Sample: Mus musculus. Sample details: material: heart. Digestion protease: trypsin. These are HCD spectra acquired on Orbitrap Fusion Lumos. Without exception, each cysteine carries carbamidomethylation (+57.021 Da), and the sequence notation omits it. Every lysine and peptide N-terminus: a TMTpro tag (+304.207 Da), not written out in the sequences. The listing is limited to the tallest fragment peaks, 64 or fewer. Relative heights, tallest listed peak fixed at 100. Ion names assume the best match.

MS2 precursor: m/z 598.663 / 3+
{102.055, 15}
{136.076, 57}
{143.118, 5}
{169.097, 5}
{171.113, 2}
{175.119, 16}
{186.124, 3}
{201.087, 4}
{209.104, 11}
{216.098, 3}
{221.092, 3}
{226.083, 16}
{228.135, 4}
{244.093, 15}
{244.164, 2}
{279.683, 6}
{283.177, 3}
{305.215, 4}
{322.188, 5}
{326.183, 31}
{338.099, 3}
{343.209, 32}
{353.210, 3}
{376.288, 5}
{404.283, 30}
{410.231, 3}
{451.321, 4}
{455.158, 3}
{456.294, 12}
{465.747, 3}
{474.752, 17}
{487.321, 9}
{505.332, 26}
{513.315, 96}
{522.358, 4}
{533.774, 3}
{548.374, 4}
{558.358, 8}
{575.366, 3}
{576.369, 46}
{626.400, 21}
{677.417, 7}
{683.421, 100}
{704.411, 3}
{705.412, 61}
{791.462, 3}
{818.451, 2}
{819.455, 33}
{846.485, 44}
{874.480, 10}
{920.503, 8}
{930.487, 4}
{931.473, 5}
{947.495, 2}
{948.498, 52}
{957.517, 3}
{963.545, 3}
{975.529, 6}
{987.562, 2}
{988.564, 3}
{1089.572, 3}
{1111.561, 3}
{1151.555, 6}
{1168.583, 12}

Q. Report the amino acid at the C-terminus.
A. Arginine (R)

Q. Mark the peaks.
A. 175.12 (y1), 343.21 (y3), 456.29 (y4), 513.32 (y5), 626.40 (y6), 683.42 (y7), 846.49 (y8), 975.53 (y9), 1089.57 (y10), 404.28 (b1), 505.33 (b2), 576.37 (b3), 705.41 (b4), 819.46 (b5), 948.50 (b6), 1111.56 (b7), 1168.58 (b8), 326.18 (y3-NH3), 957.52 (y9-H2O), 487.32 (b2-H2O), 558.36 (b3-H2O), 930.49 (b6-H2O), 931.47 (b6-NH3), 1151.56 (b8-NH3), 376.29 (a1), 548.37 (a3), 677.42 (a4), 791.46 (a5), 920.50 (a6), 143.12 (int. GI-CO), 169.10 (int. PA), 171.11 (int. GI), 201.09 (int. AE), 216.10 (int. EN-CO), 221.09 (int. YG), 226.08 (int. EN-H2O), 228.14 (int. GIG), 244.09 (int. EN), 102.06 (Imm-E), 136.08 (Imm-Y), 305.22 (whole tag)

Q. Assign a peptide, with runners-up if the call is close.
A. VTAENEYGIGLPAR (99%)